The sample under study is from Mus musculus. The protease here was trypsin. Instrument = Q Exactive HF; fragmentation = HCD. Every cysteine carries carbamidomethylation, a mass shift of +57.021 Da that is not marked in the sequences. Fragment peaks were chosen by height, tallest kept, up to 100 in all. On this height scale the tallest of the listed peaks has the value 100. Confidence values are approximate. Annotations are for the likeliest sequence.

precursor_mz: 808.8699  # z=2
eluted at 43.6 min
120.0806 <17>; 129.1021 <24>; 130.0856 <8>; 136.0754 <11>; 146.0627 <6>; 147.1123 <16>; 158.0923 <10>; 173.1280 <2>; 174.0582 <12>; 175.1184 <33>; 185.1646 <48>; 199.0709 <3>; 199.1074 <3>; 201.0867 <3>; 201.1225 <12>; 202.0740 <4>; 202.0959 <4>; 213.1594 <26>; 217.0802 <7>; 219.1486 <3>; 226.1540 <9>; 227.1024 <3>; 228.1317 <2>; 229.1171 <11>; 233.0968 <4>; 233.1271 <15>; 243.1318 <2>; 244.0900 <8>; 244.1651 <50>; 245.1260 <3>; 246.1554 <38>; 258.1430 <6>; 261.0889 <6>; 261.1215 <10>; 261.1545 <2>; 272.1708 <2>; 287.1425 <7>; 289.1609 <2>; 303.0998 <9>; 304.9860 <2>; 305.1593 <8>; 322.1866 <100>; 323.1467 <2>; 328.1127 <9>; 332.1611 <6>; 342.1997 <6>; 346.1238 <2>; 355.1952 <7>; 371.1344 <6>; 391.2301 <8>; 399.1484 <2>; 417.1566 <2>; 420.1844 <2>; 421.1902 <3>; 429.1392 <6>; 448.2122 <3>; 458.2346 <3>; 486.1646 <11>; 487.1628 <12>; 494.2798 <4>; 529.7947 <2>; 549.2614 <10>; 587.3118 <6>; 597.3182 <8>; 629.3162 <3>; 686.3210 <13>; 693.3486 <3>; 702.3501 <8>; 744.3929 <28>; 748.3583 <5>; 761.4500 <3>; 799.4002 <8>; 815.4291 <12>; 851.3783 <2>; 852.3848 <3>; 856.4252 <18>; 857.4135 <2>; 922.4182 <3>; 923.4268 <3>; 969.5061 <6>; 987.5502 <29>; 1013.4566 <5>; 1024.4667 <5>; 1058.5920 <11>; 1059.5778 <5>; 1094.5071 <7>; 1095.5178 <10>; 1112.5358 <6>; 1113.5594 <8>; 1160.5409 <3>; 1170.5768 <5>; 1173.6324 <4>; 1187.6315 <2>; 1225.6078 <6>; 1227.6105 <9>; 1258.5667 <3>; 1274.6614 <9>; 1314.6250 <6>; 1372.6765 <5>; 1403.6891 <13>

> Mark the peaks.
146.06,a1
158.09,y1-NH3
174.06,b1
175.12,y1
246.16,y2
258.14,int. GSL
303.10,b2
429.14,b4-H2O
448.21,y4
486.16,b5-H2O
549.26,y5
686.32,y6
799.40,y7
856.43,y8
969.51,y9
1113.56,y11
1170.58,y12
1227.61,y13
1314.63,y14

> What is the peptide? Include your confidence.
(ac)-MESGGGSLGLHTSDAR
Certainty: 99%
Probably co-isolated: LVESEAPEKEIFPK [z=2] - y1 147.11, b2 213.16, y2 244.17, b3 342.20, y3 391.23, b6 629.32, y6 761.45, y8 987.55, b10 1112.54, y10 1187.63, y11 1274.66